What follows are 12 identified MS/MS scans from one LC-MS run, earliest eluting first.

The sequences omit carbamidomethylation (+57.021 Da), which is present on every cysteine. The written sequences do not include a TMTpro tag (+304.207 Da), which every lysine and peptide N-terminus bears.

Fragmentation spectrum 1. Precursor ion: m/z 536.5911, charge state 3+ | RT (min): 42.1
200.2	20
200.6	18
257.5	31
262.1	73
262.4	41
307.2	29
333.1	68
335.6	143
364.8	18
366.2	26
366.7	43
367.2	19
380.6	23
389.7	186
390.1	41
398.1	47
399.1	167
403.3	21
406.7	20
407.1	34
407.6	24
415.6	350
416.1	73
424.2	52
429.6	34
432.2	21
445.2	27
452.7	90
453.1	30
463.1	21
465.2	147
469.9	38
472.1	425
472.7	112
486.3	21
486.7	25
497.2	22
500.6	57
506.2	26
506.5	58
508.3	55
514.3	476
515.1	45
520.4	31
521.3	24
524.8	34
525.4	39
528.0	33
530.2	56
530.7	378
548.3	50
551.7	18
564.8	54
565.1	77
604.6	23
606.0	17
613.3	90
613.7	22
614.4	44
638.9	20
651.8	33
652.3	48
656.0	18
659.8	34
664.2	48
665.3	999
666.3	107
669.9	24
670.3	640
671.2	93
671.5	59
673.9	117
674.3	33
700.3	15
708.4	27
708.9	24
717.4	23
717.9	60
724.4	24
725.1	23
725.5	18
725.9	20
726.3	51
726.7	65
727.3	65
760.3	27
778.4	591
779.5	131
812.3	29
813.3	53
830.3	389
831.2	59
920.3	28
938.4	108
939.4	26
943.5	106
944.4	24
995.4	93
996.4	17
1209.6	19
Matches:
1. CAELCGVDHSR, firm
Theoretical neutral mass: 1606.7517 Da
Matched intensity: 71%
Backbone bonds with an ion: 9 of 10
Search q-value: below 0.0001
Observed mass: 1606.751 Da
Order not fixed by the main ion series: A2-E3
Fragment annotation: y2 (262.1) | y5^2 (307.2) | y6^2 (335.6) | b4^2 (389.7) | y3 (399.1) | y7^2 (415.6) | b1 (465.2) | y8^2 (472.1) | y4-17 (497.2) | a2 (508.3) | y4 (514.3) | y4 isotope (515.1) | parent-18^3 (530.7) | y5 (613.3) | b3 (665.3) | b3 isotope (666.3) | y6 (670.3) | y6 isotope (671.2) | b9^2 (673.9) | b10^2 (717.4) | b4 (778.4) | b4 isotope (779.5) | y7 (830.3) | y7 isotope (831.2) | b5 (938.4) | b5 isotope (939.4) | y8 (943.5) | y8 isotope (944.4) | b6 (995.4) | b6 isotope (996.4) | b8 (1209.6)

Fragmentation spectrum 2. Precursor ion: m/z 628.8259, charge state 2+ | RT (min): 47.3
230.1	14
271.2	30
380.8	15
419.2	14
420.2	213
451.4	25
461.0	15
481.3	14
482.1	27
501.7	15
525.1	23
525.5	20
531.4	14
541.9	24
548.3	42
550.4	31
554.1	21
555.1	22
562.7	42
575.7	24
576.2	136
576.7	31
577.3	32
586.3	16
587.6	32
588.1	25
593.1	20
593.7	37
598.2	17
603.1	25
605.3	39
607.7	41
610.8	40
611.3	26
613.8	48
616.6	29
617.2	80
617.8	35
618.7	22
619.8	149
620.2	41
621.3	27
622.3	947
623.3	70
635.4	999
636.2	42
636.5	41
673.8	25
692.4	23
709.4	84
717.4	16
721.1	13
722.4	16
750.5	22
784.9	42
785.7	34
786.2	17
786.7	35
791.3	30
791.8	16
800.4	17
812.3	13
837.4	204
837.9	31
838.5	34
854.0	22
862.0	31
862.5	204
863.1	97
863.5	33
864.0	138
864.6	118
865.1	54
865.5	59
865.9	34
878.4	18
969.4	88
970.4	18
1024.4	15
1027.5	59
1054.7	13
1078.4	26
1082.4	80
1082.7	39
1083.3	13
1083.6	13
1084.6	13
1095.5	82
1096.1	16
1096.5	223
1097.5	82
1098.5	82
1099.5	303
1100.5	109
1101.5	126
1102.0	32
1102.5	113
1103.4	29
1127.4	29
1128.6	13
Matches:
1. DSDSPYLR, firm
Theoretical neutral mass: 1255.6369 Da
Matched intensity: 44%
Backbone bonds with an ion: 6 of 7
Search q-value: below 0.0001
Observed mass: 1255.637 Da
Order not fixed by the main ion series: S2-D3
Fragment annotation: y2-17 (271.2) | b1 (420.2) | y3 (451.4) | y4 (548.3) | parent-18^2 (619.8) | b3 (622.3) | b3 isotope (623.3) | y5 (635.4) | y5 isotope (636.2) | b4 (709.4) | y7 (837.4) | b6 (969.4) | b6 isotope (970.4) | b7 (1082.4)

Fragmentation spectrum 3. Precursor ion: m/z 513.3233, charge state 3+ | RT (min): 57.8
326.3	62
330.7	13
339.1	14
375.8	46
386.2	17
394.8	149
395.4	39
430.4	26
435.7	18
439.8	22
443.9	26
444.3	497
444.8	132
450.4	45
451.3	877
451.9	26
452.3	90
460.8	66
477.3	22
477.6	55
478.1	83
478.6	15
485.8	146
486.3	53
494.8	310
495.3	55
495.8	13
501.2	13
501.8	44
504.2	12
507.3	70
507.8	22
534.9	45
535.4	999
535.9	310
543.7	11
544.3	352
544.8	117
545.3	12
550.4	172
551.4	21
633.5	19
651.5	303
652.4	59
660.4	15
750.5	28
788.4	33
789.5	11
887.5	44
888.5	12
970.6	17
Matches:
1. INQQVTVK, firm
Theoretical neutral mass: 1536.9485 Da
Matched intensity: 73%
Backbone bonds with an ion: 5 of 7
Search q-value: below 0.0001
Observed mass: 1536.948 Da
Order not fixed by the main ion series: I1-Q3
Fragment annotation: y3^2 (326.3) | y4^2 (375.8) | b4^2 (394.8) | y5^2 (439.8) | b5^2 (444.3) | y1 (451.3) | b6-18^2 (485.8) | b6^2 (494.8) | b7-18^2 (535.4) | b7^2 (544.3) | y2 (550.4) | y2 isotope (551.4) | y3 (651.5) | y3 isotope (652.4) | y4 (750.5) | b4 (788.4) | b4 isotope (789.5) | b5 (887.5) | b5 isotope (888.5)

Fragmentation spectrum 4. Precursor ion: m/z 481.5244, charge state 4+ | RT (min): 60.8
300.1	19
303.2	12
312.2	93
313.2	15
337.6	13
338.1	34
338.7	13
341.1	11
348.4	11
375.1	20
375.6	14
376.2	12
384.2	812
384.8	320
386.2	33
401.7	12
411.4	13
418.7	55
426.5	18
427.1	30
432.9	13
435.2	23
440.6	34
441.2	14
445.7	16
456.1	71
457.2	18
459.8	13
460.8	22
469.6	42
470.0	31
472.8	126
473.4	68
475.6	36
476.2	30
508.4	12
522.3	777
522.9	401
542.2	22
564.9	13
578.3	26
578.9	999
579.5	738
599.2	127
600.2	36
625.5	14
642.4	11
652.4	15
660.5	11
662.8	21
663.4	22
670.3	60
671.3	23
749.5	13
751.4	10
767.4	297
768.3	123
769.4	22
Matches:
1. RVDGLVVIPAGDDHR, firm
Theoretical neutral mass: 1922.0658 Da
Matched intensity: 60%
Backbone bonds with an ion: 7 of 14
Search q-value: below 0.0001
Observed mass: 1922.068 Da
Order not fixed by the main ion series: R1-V6, H14-R15
Fragment annotation: y2 (312.2) | y7^2 (384.2) | y8^2 (440.6) | b6^2 (472.8) | b7^2 (522.3) | y4 (542.2) | b8^2 (578.9) | y5 (599.2) | y5 isotope (600.2) | b10^2 (662.8) | y6 (670.3) | y6 isotope (671.3) | y7 (767.4) | y7 isotope (768.3)

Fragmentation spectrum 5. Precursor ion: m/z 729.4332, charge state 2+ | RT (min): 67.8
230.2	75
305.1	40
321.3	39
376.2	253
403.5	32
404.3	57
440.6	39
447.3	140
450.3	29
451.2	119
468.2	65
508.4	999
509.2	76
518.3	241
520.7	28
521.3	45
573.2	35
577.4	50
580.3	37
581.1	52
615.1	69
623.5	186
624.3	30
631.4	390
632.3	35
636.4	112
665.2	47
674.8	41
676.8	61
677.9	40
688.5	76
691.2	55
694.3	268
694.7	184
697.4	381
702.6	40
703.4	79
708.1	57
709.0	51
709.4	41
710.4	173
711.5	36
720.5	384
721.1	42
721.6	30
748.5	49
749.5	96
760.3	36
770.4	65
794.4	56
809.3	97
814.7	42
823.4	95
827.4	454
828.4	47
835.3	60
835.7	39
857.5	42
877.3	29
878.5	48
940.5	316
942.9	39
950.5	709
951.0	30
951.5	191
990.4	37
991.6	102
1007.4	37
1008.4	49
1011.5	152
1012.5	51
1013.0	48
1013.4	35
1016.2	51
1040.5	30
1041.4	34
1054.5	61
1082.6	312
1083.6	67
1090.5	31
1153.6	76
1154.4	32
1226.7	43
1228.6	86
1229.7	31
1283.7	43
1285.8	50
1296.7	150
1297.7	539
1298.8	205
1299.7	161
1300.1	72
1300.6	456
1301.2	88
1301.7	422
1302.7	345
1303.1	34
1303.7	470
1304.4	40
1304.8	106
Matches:
1. AAALGFDGK, firm
Theoretical neutral mass: 1456.8535 Da
Matched intensity: 41%
Backbone bonds with an ion: 8 of 8
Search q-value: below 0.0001
Observed mass: 1456.852 Da
Order not fixed by the main ion series: none
Fragment annotation: b1 (376.2) | b2 (447.3) | y1 (451.2) | y2 (508.4) | y2 isotope (509.2) | b3 (518.3) | y3 (623.5) | y3 isotope (624.3) | b4 (631.4) | b4 isotope (632.3) | b5 (688.5) | parent-18^2 (720.5) | y4 (770.4) | y5 (827.4) | y5 isotope (828.4) | y6 (940.5) | b7 (950.5) | y7 (1011.5) | y7 isotope (1012.5) | y8 (1082.6) | y8 isotope (1083.6)

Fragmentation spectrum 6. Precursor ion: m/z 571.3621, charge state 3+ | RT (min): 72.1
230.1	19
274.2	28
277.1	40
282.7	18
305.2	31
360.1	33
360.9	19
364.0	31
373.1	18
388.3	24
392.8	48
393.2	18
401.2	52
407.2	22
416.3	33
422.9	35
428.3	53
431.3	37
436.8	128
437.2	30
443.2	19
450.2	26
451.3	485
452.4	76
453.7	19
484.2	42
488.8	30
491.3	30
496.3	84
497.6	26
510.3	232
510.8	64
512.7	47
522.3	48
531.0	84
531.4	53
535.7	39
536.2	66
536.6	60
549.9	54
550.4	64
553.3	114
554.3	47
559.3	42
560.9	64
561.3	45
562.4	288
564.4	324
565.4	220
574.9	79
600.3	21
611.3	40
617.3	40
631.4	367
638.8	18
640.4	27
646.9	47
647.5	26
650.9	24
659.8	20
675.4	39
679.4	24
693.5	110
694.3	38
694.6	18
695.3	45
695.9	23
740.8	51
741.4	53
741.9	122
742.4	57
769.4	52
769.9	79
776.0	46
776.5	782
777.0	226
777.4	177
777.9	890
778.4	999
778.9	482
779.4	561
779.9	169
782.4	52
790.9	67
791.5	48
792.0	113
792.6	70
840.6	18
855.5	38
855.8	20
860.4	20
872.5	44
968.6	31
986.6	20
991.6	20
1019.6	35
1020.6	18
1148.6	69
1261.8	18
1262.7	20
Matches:
1. RVLAGAFEIK, firm
Theoretical neutral mass: 1711.0642 Da
Matched intensity: 21%
Backbone bonds with an ion: 5 of 9
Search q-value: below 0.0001
Observed mass: 1711.064 Da
Order not fixed by the main ion series: R1-A4, G5-A6
Fragment annotation: b6^2 (436.8) | y1 (451.3) | y1 isotope (452.4) | b7^2 (510.3) | y2 (564.4) | b8^2 (574.9) | b9^2 (631.4) | y3-18 (675.4) | y3 (693.5) | y3 isotope (694.3) | b6 (872.5) | y6 (968.6) | b7 (1019.6) | b7 isotope (1020.6) | b8 (1148.6) | b9 (1261.8)

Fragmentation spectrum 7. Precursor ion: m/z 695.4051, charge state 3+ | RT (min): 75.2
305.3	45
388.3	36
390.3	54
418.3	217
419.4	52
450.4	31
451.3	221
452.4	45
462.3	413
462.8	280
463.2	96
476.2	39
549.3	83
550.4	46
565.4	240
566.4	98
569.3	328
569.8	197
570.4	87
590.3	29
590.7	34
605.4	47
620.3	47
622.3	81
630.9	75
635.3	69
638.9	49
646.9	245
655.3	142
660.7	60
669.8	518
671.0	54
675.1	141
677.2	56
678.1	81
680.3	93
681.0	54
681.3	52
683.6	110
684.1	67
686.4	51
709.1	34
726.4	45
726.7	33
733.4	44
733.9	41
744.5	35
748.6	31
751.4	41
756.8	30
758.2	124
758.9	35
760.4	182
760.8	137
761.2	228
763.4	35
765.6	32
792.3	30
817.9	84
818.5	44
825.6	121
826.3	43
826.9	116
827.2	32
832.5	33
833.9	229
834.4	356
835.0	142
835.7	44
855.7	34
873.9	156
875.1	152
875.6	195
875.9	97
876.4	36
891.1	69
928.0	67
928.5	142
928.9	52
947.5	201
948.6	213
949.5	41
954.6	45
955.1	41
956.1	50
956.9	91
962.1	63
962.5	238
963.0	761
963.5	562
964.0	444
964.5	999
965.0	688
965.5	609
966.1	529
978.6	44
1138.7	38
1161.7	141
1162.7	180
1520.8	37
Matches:
1. IFPAVDVDASGTRK, firm
Theoretical neutral mass: 2083.1923 Da
Matched intensity: 19%
Backbone bonds with an ion: 8 of 13
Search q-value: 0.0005
Observed mass: 2083.193 Da
Order not fixed by the main ion series: P3-A4, V7-D8, A9-S10, G11-R13
Fragment annotation: a1 (390.3) | b1 (418.3) | b1 isotope (419.4) | y1 (451.3) | y1 isotope (452.4) | y6^2 (462.3) | b2 (565.4) | b2 isotope (566.4) | y8^2 (569.3) | b4 (733.4) | y12^2 (760.4) | y4 (765.6) | b13^2 (817.9) | b5 (832.5) | y13^2 (834.4) | b6 (947.5) | b8 (1161.7)

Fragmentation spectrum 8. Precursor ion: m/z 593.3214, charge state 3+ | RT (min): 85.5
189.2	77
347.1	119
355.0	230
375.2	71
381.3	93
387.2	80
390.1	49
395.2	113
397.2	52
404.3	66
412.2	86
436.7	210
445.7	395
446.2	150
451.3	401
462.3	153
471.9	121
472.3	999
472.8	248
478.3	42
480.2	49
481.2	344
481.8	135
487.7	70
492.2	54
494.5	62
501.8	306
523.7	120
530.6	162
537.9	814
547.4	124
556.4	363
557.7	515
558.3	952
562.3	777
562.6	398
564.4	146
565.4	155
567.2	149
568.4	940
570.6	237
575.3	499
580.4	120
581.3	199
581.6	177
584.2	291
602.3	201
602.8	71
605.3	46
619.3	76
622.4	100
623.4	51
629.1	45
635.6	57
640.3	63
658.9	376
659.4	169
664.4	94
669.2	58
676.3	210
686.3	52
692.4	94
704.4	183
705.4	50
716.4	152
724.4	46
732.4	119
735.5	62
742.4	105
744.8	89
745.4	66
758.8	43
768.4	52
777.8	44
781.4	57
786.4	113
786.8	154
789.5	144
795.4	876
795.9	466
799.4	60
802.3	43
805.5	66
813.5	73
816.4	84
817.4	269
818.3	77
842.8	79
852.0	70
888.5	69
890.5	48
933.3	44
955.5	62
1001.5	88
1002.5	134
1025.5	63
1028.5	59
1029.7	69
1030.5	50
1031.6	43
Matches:
1. QGGELTALEIDGTLG, firm
Theoretical neutral mass: 1776.9430 Da
Matched intensity: 34%
Backbone bonds with an ion: 12 of 14
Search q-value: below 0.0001
Observed mass: 1776.942 Da
Order not fixed by the main ion series: Q1-G3
Fragment annotation: y2 (189.2) | y4 (347.1) | y5 or a2 (462.3) | b7-18^2 or b2-18 (472.3) | b7^2 (481.2) | b8^2 (537.9) | b3 (547.4) | y6 (575.3) | b9^2 (602.3) | b10^2 (658.9) | b4 (676.3) | y7 (704.4) | y7 isotope (705.4) | b11^2 (716.4) | b12^2 (744.8) | b13-18^2 (786.4) | b5 (789.5) | b13^2 (795.4) | y8 (817.4) | y8 isotope (818.3) | b14^2 (852.0) | y9 (888.5) | b6 (890.5)

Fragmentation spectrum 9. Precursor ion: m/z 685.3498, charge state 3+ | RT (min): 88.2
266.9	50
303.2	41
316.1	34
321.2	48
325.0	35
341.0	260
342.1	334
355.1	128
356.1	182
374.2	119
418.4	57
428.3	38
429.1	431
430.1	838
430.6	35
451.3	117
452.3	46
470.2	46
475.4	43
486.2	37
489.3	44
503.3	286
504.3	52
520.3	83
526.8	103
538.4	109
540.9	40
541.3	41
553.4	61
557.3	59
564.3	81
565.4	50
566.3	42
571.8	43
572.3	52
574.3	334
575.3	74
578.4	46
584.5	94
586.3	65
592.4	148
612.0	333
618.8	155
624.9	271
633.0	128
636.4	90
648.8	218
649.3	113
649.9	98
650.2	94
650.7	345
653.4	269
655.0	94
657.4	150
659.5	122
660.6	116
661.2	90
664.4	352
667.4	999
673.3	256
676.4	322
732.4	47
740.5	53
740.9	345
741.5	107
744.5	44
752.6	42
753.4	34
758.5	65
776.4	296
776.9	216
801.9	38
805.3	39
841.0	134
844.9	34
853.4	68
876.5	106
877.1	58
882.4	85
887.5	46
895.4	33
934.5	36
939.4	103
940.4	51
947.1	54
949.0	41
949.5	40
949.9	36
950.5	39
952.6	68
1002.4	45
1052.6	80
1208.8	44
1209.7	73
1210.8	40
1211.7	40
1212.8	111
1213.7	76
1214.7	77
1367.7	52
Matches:
1. VDSFEGLDEAIAEAQR, good
Theoretical neutral mass: 2053.0289 Da
Matched intensity: 21%
Backbone bonds with an ion: 10 of 15
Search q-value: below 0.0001
Observed mass: 2053.028 Da
Order not fixed by the main ion series: V1-E5, Q15-R16
Fragment annotation: y2 (303.2) | y3 (374.2) | y4 (503.3) | y4 isotope (504.3) | y5-17 (557.3) | y5 (574.3) | y5 isotope (575.3) | b8^2 (584.5) | b9^2 (648.8) | b11^2 (740.9) | y7 (758.5) | b12^2 (776.4) | b13^2 (841.0) | b14^2 (876.5) | b5 (882.4) | y8 (887.5) | b6 (939.4) | y9 (1002.4) | b7 (1052.6) | b10 (1367.7)

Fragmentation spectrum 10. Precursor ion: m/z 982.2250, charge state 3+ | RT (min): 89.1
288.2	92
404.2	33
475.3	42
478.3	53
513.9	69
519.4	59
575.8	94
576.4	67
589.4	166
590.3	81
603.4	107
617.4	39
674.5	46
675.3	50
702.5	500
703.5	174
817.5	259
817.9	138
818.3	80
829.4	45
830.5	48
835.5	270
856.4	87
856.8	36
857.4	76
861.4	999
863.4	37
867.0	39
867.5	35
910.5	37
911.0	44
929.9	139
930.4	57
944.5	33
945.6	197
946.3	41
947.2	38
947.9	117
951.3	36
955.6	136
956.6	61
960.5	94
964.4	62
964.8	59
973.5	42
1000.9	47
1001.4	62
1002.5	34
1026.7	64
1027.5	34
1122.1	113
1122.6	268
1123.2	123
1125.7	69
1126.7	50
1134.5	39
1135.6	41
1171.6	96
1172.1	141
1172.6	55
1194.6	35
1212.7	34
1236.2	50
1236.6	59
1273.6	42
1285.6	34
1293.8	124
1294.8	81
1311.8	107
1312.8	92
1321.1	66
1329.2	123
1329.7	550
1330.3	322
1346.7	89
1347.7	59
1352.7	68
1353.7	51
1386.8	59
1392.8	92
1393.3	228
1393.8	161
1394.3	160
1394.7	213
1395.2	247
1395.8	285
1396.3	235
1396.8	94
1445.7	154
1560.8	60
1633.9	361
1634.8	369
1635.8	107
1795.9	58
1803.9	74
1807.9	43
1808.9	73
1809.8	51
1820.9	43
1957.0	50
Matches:
1. GLNLPGVAVSVPALSDKDEADLR, firm
Theoretical neutral mass: 2943.6526 Da
Matched intensity: 38%
Backbone bonds with an ion: 13 of 22
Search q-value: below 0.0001
Observed mass: 2943.653 Da
Order not fixed by the main ion series: G1-L2, P5-G6, P12-L14, S15-D16, K17-D18, E19-D21, L22-R23
Fragment annotation: y2 (288.2) | b2 (475.3) | y7^2 (575.8) | b3 (589.4) | b3 isotope (590.3) | y5 (603.4) | a4 (674.5) | b4 (702.5) | b4 isotope (703.5) | y12^2 (817.5) | b6 (856.4) | y13^2 (867.0) | y14^2 (910.5) | b7 (955.6) | b7 isotope (956.6) | y15^2 (960.5) | b8 (1026.7) | b8 isotope (1027.5) | y19^2 (1122.1) | b9 (1125.7) | b9 isotope (1126.7) | b18^2 (1172.1) | b10 (1212.7) | b11-18 (1293.8) | b11-18 isotope (1294.8) | b11 (1311.8) | b11 isotope (1312.8) | b21^2 (1329.7) | y9 (1352.7) | y9 isotope (1353.7) | y12 (1633.9) | y12 isotope (1634.8)

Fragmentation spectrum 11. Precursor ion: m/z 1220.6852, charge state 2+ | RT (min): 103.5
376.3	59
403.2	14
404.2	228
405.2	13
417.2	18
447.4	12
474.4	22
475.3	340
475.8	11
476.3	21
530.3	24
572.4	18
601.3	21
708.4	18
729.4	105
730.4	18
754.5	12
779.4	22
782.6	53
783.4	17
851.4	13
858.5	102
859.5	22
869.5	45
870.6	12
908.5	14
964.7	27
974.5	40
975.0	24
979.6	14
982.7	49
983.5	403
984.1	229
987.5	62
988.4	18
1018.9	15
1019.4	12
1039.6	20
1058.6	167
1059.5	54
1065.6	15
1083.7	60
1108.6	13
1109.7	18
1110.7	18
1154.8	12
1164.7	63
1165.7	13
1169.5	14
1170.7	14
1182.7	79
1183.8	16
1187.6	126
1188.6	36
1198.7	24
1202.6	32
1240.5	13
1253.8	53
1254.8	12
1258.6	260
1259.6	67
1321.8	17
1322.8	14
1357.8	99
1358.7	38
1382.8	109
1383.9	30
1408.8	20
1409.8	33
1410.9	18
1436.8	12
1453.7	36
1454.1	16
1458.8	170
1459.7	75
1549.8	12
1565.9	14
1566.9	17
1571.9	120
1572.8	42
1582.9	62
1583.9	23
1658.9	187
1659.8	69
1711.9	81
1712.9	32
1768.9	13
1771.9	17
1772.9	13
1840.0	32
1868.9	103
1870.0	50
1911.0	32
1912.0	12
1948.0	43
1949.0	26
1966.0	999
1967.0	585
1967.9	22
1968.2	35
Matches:
1. VAPPLSLTVAEAEEGAAILER, firm
Theoretical neutral mass: 2439.3545 Da
Matched intensity: 85%
Backbone bonds with an ion: 17 of 20
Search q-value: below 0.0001
Observed mass: 2439.356 Da
Order not fixed by the main ion series: P4-L5, L19-R21
Fragment annotation: a1 (376.3) | b1 (404.2) | b1 isotope (405.2) | y3 (417.2) | b2 (475.3) | y4 (530.3) | y5 (601.3) | y7 (729.4) | y7 isotope (730.4) | b5 (782.6) | b5 isotope (783.4) | y8 (858.5) | y8 isotope (859.5) | b6 (869.5) | b6 isotope (870.6) | b7-18 (964.7) | b7 (982.7) | y19^2 (983.5) | y9 (987.5) | y9 isotope (988.4) | y10 (1058.6) | y10 isotope (1059.5) | b8 (1083.7) | b9-18 (1164.7) | b9-18 isotope (1165.7) | b9 (1182.7) | b9 isotope (1183.8) | y11 (1187.6) | y11 isotope (1188.6) | b10 (1253.8) | b10 isotope (1254.8) | y12 (1258.6) | y12 isotope (1259.6) | y13 (1357.8) | y13 isotope (1358.7) | b11 (1382.8) | b11 isotope (1383.9) | b12 (1453.7) | y14 (1458.8) | y14 isotope (1459.7) | y15 (1571.9) | y15 isotope (1572.8) | b13 (1582.9) | b13 isotope (1583.9) | y16 (1658.9) | y16 isotope (1659.8) | b14 (1711.9) | b14 isotope (1712.9) | b15 (1768.9) | b16 (1840.0) | y18 (1868.9) | y18 isotope (1870.0) | b17 (1911.0) | b17 isotope (1912.0) | y19-18 (1948.0) | y19 (1966.0) | y19 isotope (1967.0)

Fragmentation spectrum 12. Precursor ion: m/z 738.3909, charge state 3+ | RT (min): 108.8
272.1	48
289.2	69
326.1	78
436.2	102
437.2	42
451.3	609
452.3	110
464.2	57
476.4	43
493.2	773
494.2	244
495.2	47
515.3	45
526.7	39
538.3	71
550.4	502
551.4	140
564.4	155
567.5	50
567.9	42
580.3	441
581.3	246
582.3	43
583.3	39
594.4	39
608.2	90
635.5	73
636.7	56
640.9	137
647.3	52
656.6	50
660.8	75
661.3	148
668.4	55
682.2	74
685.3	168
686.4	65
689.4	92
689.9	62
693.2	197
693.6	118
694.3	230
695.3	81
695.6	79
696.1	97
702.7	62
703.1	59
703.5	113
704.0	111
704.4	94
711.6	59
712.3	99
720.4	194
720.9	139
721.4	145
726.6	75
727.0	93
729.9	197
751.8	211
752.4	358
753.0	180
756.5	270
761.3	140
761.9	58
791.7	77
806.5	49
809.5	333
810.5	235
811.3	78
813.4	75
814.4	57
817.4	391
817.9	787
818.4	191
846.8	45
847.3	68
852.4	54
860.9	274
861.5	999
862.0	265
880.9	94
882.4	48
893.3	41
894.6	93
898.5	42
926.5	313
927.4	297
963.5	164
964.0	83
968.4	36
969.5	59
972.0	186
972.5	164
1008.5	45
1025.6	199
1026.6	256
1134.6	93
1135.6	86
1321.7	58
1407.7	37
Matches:
1. DFELPLDWSLISGFNR, good
Theoretical neutral mass: 2212.1489 Da
Matched intensity: 27%
Backbone bonds with an ion: 9 of 15
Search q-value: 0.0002
Observed mass: 2212.151 Da
Order not fixed by the main ion series: D1-L4, P5-D7, N15-R16
Fragment annotation: y2-17 (272.1) | y2 (289.2) | y3 (436.2) | y3 isotope (437.2) | y4 (493.2) | y4 isotope (494.2) | y5 (580.3) | b8^2 (661.3) | a3 (668.4) | y6 (693.2) | y12^2 (703.1) | b10^2 (761.3) | y7 (806.5) | b4 (809.5) | b11^2 (817.9) | b12^2 (860.9) | b14^2 (963.5) | b7 (1134.6) | b9 (1407.7)

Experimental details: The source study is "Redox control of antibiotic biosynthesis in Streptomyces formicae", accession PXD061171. Organism: Streptomyces formicae. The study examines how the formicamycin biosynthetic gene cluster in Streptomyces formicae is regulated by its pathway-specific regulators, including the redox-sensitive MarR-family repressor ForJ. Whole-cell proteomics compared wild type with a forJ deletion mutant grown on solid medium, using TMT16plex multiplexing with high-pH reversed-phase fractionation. The sample: material: whole-cell biomass; medium: SFM agar; time: 5 days growth. Proteins were subjected to digestion with trypsin. MS2 spectra: CID, acquired on Orbitrap Eclipse. Fragment m/z values are accurate only to about 0.5.